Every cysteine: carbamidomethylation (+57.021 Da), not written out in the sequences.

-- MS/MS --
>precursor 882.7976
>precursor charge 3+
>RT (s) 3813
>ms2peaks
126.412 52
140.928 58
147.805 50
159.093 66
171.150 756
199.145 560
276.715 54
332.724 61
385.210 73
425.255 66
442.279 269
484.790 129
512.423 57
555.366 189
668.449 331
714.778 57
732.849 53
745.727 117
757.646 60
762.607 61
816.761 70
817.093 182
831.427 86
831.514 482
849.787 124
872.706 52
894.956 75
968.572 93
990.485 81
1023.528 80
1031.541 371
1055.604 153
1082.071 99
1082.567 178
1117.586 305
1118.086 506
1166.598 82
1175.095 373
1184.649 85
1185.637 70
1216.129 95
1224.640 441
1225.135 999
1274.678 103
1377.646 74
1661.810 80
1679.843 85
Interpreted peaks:
159.093: imm W
171.150: a2
199.145: b2
385.210: int(VVDA)
425.255: y4-NH3
442.279: y4
484.790: y8++
555.366: y5
668.449: y6
816.761: y20+++
817.093: y20+++ isotope
831.427: y13++
831.514: y7
849.787: y21+++
968.572: y8
1031.541: y16++
1055.604: y9
1082.071: y17++
1082.567: y17++ isotope
1117.586: y18++
1118.086: y18++ isotope
1175.095: y19++
1184.649: y10
1216.129: y20-NH3++
1224.640: y20++
1225.135: y20++ isotope
1661.810: b14-NH3
Proposed peptide: VVVDATPFRQWYESHYLLPLGR
Confidence: very strong, 99%
Could also be: n/a
PTMs: none
Formula: C125H184N32O32
Theoretical neutral mass: 2645.3754 Da
Precursor mass error: -1.7 ppm
Explained intensity: 84%
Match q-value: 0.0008
Stretches of unproven order: P7-R9, Q10-Y12, P19-R22

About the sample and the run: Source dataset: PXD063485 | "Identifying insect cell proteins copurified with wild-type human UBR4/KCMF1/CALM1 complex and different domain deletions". Species: Trichoplusia ni. Experimental condition: strain: High Five cells; material: purified recombinant human UBR4/KCMF1/CALM1 complex with copurified insect proteins; extract: HisTrap affinity and size-exclusion purification. Digestion enzyme: trypsin. Note that the data were acquired on Orbitrap Exploris 480 with HCD fragmentation.